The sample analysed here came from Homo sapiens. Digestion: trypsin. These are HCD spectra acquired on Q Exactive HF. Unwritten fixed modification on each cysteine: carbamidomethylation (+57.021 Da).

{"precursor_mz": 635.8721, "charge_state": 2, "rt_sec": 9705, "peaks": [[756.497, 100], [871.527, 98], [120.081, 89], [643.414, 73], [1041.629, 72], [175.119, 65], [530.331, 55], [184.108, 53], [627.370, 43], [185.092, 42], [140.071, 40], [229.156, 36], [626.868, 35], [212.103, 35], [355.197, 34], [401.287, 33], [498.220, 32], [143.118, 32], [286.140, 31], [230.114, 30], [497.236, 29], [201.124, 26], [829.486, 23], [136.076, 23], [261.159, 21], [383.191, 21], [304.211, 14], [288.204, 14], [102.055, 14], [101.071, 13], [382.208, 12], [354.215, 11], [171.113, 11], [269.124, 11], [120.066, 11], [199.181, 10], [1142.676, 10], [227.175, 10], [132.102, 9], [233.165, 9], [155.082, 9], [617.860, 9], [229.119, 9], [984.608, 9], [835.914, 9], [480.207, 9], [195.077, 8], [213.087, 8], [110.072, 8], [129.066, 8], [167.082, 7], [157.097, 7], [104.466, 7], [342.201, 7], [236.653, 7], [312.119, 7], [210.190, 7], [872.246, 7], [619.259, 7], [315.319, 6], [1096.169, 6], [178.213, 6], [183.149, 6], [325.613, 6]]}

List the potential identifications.
QTGLDLLEILR
Confidence: 0.99

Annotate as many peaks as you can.
101.07  a1
102.06  immonium E
143.12  GL-CO internal
171.11  GL internal
175.12  y1
199.18  LL-CO internal
201.12  LD-CO internal
212.10  b2-H2O
213.09  b2-NH3
227.18  LL internal
229.12  LD internal
230.11  b2
269.12  b3-H2O
286.14  GLD internal
288.20  y2
342.20  LDL internal
382.21  b4-H2O
383.19  b4-NH3
401.29  y3
497.24  b5-H2O
498.22  b5-NH3
530.33  y4
626.87  parent-H2O²⁺
627.37  parent-H2O²⁺ 13C
643.41  y5
756.50  y6
871.53  y7
984.61  y8
1041.63  y9
1142.68  y10

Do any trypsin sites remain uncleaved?
Zero.